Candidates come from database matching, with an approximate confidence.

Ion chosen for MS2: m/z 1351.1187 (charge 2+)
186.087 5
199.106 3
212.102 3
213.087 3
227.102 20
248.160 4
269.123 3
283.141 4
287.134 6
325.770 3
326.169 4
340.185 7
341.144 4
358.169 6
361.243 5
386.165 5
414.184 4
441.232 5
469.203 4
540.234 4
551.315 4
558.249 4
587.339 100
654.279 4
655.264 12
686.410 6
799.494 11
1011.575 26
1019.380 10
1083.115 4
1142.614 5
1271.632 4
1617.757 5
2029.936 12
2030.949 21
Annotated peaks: int. AN = 186.09, int. PE-CO = 199.11, int. NP = 212.10, int. PD = 213.09, int. PE = 227.10, y2 = 248.16, b3-H2O = 269.12, int. ANP = 283.14, b3 = 287.13, int. PDL = 326.17, int. PEI = 340.19, b4-NH3 = 341.14, b4 = 358.17, y3 = 361.24, int. ANAE = 386.17, int. PEIT = 441.23, b5-H2O = 469.20, b6-H2O = 540.23, b6 = 558.25, y5 = 587.34, b7-H2O = 654.28, b7-NH3 = 655.26, y6 = 686.41, y7 = 799.49, y9 = 1011.58, y10 = 1142.61, y11 = 1271.63, y18 = 2029.94, y18 iso1 = 2030.95
First choice: TANAEANPNAMETDEMPDLVPEITK
Estimated confidence: 0.99
Runners-up: none in contention
Bonds covered: 12 of 24
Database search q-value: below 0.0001
Order not fixed by the main ion series: T1-N3, E5-A6, P8-D14, P17-D18, P21-E22, T24-K25

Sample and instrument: The analysed material came from Phaeocystis antarctica. Tryptic digests of culture proteins; trap and C18 reverse-phase nano-LC (140 min gradient) on a Q Exactive Orbitrap, data-dependent top-10 MS2, label-free. Digestion of the proteins employed trypsin. For these measurements the instrument was Q Exactive.